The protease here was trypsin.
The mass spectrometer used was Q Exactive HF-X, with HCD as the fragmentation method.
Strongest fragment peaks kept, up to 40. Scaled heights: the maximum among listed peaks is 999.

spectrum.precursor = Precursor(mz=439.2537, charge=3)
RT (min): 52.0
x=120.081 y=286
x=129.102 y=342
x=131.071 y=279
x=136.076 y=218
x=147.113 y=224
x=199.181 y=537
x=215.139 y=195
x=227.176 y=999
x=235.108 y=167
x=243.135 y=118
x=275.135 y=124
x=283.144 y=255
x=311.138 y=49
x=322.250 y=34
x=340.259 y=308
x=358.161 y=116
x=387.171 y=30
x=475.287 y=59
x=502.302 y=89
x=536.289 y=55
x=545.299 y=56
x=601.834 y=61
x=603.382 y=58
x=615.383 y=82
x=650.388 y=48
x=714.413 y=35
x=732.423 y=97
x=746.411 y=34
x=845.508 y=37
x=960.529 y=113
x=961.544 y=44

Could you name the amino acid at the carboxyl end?
Lysine (K)

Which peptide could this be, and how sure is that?
ILEDIEKNLTK
Chance of being right: 0.99

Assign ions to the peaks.
147.113,y1
475.287,y4
603.382,y5
732.423,y6
845.508,y7
960.529,y8
601.834,y10^2
227.176,b2
129.102,y1-H2O
714.413,y6-H2O
536.289,y9-H2O^2
199.181,a2
215.139,int(LT)
243.135,int(LE)
358.161,int(LED)

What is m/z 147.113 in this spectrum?
For m/z 147.113, the assignment is y1: the last residue (K), charge 1+.